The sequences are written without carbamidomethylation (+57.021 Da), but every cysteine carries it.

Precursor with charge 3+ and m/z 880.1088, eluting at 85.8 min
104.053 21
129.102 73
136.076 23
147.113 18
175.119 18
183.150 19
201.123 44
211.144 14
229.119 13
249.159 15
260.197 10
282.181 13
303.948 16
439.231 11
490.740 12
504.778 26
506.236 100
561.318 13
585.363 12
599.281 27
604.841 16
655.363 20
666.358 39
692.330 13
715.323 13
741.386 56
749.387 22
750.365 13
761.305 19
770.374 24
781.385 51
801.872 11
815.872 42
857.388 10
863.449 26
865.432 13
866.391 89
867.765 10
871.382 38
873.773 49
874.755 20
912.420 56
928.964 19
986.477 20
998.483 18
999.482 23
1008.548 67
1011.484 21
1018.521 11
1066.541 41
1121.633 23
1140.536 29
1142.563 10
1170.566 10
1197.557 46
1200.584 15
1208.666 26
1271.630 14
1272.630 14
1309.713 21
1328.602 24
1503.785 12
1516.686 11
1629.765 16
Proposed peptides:
1. [Carbamyl]-SYGRPPPDVEGMTSLKVDNLTYR	85%
Precursor error: +7.1 ppm
Matched intensity: 28%
Protein match: Serine/arginine-rich splicing factor 2 (Srsf2, Q62093)
Marked peaks:
  104.053 imm. M
  136.076 imm. Y
  175.119 y1
  439.231 y3
  504.778 y8 2+
  561.318 y9 2+
  604.841 y10 2+
  655.363 y11 2+
  666.358 y5
  749.387 y13 2+
  781.385 y6
  863.449 y15 2+
  1008.548 y8
  1066.541 y19 2+
  1121.633 y9
  1208.666 y10
  1309.713 y11

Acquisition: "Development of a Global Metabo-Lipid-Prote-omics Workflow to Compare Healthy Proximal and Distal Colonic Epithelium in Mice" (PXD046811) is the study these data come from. Organism(s): Mus musculus. Experimental condition: genotype: wild type; health: healthy. The protease here was trypsin. Mass spectrometer: Q Exactive HF-X. Fragmentation method: HCD.